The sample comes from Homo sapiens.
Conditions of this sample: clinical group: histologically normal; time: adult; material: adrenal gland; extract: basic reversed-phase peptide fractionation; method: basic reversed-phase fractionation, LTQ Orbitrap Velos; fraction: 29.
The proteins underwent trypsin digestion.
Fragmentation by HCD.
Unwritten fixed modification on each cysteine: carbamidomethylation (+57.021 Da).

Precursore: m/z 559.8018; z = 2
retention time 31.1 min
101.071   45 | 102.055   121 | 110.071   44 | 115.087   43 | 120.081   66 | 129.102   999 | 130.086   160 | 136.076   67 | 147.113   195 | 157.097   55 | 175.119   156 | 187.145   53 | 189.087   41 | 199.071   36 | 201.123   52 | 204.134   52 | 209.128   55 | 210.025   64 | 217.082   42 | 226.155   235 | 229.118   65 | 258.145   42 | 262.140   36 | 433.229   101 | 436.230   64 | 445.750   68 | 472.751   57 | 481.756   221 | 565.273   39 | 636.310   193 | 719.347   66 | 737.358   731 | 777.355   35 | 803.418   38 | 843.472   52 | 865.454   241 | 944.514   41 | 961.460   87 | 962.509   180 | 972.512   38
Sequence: (carb)-IPKTAENFR
Match confidence: 99%
Modifications: carbamylation on the N-terminus
Elemental formula: C49H79N15O15
Monoisotopic mass: 1117.5880 Da
Precursor error: +0.9 ppm
Explained intensity: 71%
Cleavages seen: 7 of 8
Marked peaks: 129.102 is a(1)+ | 737.358 is y(6)+ | 865.454 is y(7)+ | 226.155 is a(2)+ | 481.756 is y(8)++ | 636.310 is y(5)+ | 962.509 is y(8)+ | 175.119 is y(1)+ | 102.055 is imm. E | 433.229 is y(7)++ | 719.347 is y(6)-H2O+ | 120.081 is imm. F | 436.230 is y(3)+ | 472.751 is b(8)++ | 157.097 is b(1)+ | 565.273 is y(4)+